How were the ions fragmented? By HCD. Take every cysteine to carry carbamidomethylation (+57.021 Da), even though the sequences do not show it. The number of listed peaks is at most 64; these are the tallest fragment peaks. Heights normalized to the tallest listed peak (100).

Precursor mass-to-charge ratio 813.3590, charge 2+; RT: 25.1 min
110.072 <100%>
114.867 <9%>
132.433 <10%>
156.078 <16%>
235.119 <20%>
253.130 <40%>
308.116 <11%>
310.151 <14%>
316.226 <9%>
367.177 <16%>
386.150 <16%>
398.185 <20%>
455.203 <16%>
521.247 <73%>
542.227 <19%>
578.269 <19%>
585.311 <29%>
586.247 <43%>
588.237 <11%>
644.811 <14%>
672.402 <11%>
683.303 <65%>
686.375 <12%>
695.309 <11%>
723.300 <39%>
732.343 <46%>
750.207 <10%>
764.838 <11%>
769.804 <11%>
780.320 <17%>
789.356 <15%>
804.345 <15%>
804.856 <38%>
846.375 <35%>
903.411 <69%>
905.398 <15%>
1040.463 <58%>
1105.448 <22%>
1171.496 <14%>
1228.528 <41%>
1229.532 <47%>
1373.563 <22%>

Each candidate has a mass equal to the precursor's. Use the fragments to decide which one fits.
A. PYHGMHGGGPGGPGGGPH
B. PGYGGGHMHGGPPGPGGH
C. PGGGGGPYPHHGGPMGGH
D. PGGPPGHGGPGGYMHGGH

A, PYHGMHGGGPGGPGGGPH. b and y ions matched: 22 for A, 6 for B, 2 for C and 2 for D.

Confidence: firm, 99%
Matched peaks: 156.08 y1, 253.13 y2, 310.15 y3, 367.18 y4, 521.25 y6, 578.27 y7, 732.34 y9, 789.36 y10, 846.38 y11, 903.41 y12, 1040.46 y13, 1171.50 y14, 1228.53 y15, 683.30 y16++, 764.84 y17++, 398.19 b3, 455.20 b4, 586.25 b5, 723.30 b6, 780.32 b7, 1105.45 b12, 1373.56 b16, 235.12 y2-H2O, 695.31 a6, 804.35 parent-H2O++, 804.86 parent-NH3++, 110.07 imm H, 1229.53 y15 isotope